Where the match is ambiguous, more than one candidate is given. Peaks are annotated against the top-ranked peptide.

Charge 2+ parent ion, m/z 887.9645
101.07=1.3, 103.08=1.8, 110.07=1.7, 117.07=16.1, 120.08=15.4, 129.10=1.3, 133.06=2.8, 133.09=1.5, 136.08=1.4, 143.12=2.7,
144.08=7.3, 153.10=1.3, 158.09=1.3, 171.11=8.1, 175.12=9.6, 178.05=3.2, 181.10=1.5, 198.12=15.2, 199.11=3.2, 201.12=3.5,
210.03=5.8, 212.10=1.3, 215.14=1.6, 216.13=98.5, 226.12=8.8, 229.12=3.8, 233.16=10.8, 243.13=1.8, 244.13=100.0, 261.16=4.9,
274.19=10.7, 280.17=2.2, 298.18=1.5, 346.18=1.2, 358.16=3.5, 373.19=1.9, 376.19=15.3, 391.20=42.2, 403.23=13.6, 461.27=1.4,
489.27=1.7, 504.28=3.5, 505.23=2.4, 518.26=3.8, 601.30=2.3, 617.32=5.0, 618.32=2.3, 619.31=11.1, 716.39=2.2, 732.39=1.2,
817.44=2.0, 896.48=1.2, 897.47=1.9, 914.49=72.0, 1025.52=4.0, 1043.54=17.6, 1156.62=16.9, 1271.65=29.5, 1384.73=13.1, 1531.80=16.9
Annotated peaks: 175.12: y_1 | 274.19: y_2 | 403.23: y_3 | 518.26: y_4 | 617.32: y_5 | 716.39: y_6 | 817.44: y_7 | 914.49: y_8 | 1043.54: y_9 | 1156.62: y_10 | 1271.65: y_11 | 1384.73: y_12 | 1531.80: y_13 | 244.13: b_2 | 391.20: b_3 | 504.28: b_4 | 619.31: b_5 | 732.39: b_6 | 158.09: y_1-NH3 | 896.48: y_8-H2O | 897.47: y_8-NH3 | 1025.52: y_9-H2O | 226.12: b_2-H2O | 373.19: b_3-H2O | 601.30: b_5-H2O | 117.07: a_1 | 216.13: a_2 | 171.11: internal-PT-CO | 181.10: internal-PT-H2O | 199.11: internal-PT | 201.12: internal-TV | 215.14: internal-LE-CO | 229.12: internal-ID | 233.16: internal-FI-CO | 243.13: internal-LE | 261.16: internal-FI | 280.17: internal-PTV-H2O | 298.18: internal-PTV | 358.16: internal-DLE | 376.19: internal-FID | 489.27: internal-FIDL | 120.08: imm F
Putative IDs:
1) (+57.02)-SVFIDLEPTVVDEVR (70%)
Precursor neutral mass: 1773.914 Da

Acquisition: Sample source (organism): Macrostomum lignano. Recorded for this sample: strain: DV1; material: adhesive footprints. Protein cleavage by trypsin. Mass spectrometer Q Exactive, fragmentation HCD.